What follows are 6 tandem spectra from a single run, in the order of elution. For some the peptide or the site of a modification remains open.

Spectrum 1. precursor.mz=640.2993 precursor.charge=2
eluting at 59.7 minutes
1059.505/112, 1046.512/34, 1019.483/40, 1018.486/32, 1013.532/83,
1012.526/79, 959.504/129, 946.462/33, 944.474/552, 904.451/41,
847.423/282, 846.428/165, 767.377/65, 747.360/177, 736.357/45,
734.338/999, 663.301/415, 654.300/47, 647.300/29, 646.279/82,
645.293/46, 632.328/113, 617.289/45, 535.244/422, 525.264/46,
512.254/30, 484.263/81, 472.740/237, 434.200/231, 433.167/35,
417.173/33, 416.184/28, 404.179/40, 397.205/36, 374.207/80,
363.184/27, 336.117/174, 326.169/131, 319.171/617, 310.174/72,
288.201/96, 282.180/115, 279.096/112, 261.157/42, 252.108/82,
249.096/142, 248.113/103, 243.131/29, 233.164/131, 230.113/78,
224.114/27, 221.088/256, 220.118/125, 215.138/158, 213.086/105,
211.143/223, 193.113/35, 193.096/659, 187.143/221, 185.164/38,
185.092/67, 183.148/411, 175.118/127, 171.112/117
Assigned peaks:
y7	734.34
a2	193.10
y3	319.17
y9	944.47
y5	535.24
y6	663.30
internal PL-CO	183.15
y8	847.42
b2	221.09
y9++	472.74
y4	434.20
internal PL	211.14
b3	336.12
internal DPL	326.17
y1	175.12
internal PLA	282.18
internal YD	279.10
y10	1059.51
internal DP	213.09
y6-NH3	646.28
internal QT	230.11
internal DP-CO	185.09
y6-H2O	645.29
b6	617.29
internal DPLA	397.21
b4	433.17
y4-NH3	417.17
y4-H2O	416.18
Best hit: GYDPLAQTN[Deamidated]GSR - 0.99

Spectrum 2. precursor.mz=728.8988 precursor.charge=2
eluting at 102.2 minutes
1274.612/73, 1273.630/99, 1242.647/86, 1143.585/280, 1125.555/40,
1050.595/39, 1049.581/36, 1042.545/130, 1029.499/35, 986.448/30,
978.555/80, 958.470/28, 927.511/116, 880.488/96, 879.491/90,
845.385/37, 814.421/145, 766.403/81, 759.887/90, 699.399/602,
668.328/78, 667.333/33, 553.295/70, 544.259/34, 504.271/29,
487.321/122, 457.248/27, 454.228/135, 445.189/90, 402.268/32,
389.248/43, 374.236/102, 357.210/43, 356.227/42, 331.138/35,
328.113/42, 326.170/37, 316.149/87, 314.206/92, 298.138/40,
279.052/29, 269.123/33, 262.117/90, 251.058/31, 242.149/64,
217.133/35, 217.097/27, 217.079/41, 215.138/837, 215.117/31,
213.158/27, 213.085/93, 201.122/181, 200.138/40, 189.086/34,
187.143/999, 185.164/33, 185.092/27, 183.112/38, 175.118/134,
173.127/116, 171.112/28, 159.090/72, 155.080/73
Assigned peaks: no assignments
Best hit: no reliable match

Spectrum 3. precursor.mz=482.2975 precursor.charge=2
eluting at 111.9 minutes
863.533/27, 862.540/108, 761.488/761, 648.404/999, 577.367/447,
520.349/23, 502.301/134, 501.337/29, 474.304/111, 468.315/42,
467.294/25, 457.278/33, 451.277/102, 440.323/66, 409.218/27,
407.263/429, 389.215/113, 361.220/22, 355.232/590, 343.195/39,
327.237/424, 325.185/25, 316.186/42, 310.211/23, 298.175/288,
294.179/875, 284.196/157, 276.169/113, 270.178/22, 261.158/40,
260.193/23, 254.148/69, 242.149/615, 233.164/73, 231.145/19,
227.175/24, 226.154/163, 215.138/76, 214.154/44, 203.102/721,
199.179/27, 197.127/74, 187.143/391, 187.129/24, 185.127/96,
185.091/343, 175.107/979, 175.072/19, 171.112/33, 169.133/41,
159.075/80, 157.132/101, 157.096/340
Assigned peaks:
y6	648.40
a2	175.11
y2	294.18
y7	761.49
b2	203.10
internal IAG	242.15
internal IAGI	355.23
y5	577.37
y3	407.26
internal TI-CO	187.14
b2-H2O	185.09
b3-H2O	298.18
internal GII	284.20
y2-H2O	276.17
y8	862.54
internal IA-CO	157.13
internal IA	185.13
internal TI	215.14
internal TI-H2O	197.13
internal IF-CO	233.16
b3	316.19
internal IF	261.16
internal TIAG	343.20
internal GI	171.11
internal II-CO	199.18
internal II	227.18
y4	520.35
Best hit: TTIAGIIFK - 0.50 / TTLAGLLFK - 0.50
These differ only by I and L, which have the same mass.

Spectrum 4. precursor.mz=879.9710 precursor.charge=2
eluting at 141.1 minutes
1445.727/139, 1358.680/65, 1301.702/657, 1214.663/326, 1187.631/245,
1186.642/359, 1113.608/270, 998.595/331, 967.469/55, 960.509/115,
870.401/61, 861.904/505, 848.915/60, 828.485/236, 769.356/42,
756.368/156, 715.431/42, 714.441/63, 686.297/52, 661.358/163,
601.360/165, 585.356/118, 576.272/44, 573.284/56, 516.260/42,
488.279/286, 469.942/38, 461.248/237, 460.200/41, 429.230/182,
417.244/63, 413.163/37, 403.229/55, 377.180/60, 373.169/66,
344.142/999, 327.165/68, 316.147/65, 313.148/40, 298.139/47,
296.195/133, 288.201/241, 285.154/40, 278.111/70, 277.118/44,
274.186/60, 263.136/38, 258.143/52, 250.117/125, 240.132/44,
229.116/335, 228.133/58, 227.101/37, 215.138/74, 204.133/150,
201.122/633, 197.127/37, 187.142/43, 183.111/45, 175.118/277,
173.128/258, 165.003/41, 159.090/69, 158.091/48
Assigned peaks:
b3	344.14
y12	1301.70
a2	201.12
b2	229.12
y9	998.60
y11	1214.66
y4	488.28
y1	175.12
y10	1113.61
y2	288.20
y7	828.49
y5	601.36
a3	316.15
y3	417.24
y6	714.44
internal LN	228.13
y1-NH3	158.09
internal GLN	285.15
Best hit: LDDISTDGLNLIAEIR with an M+1 precursor - 0.99

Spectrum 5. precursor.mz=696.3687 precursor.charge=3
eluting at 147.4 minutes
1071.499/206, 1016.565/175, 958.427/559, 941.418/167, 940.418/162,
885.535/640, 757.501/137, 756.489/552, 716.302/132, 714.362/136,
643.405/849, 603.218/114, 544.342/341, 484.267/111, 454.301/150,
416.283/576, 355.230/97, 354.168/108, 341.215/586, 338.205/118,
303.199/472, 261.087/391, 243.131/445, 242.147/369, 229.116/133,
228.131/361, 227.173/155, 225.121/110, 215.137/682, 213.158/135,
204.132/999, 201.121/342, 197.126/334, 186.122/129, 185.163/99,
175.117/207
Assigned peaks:
y2	204.13
y6	643.41
a2	215.14
y8	885.54
internal VLQ	341.22
y4	416.28
b8	958.43
y7	756.49
y3	303.20
b2	243.13
internal ME	261.09
internal LQ	242.15
internal VQ	228.13
internal DL-CO	201.12
y5	544.34
b9	1071.50
y9	1016.57
b8-NH3	941.42
b8-H2O	940.42
internal IVQL	454.30
b6	714.36
internal VL	213.16
internal DL	229.12
y2-H2O	186.12
b3-H2O	338.21
b4	484.27
b2-H2O	225.12
internal VL-CO	185.16
Best hit: E[Methyl]VLQTEEDLMEIVQLVGK - 0.85 / anything else - 0.15

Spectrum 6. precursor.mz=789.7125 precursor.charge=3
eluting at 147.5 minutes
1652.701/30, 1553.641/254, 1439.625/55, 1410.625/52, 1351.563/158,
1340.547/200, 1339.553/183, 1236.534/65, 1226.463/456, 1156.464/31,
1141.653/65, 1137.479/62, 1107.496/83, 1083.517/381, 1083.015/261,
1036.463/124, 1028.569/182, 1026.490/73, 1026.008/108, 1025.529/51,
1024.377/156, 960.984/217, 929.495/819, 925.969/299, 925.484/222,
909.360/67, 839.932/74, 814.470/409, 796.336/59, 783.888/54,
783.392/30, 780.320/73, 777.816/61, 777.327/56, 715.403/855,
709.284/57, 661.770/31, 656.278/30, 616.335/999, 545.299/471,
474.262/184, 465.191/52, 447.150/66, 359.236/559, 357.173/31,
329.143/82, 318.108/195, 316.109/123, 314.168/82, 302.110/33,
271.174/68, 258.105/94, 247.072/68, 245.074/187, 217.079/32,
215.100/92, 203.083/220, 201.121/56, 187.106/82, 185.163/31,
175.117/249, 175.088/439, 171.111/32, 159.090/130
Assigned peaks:
y6	616.34
y7	715.40
y9	929.50
y3	359.24
y5	545.30
b11	1226.46
a2	175.09
y8	814.47
y20++ M+1	1083.52
y20++	1083.02
b14	1553.64
y1	175.12
b2	203.08
y18++	960.98
b12 M+1	1340.55
b3	318.11
internal DE	245.07
y4	474.26
b12	1339.55
y10	1028.57
Imm-W	159.09
internal DEA	316.11
internal EAG	258.11
internal VD	215.10
internal VD-CO	187.11
internal VDV	314.17
internal AADA	329.14
y15++	839.93
y2-NH3	271.17
internal MD	247.07
b4	447.15
y11	1141.65
y14++ M+1	783.89
internal D[Cation:Na]LVD	465.19
internal VA	171.11
internal DE-CO	217.08
internal VAAD	357.17
y14++	783.39
b15	1652.70
Best hit: AMDEAGNLTWDLVDVVAADAIR and a sodium ion in place of a proton (+21.982 Da), position not fixed by the fragments - 0.90

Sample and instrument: Protease for the digest: trypsin. Acquired on Q Exactive.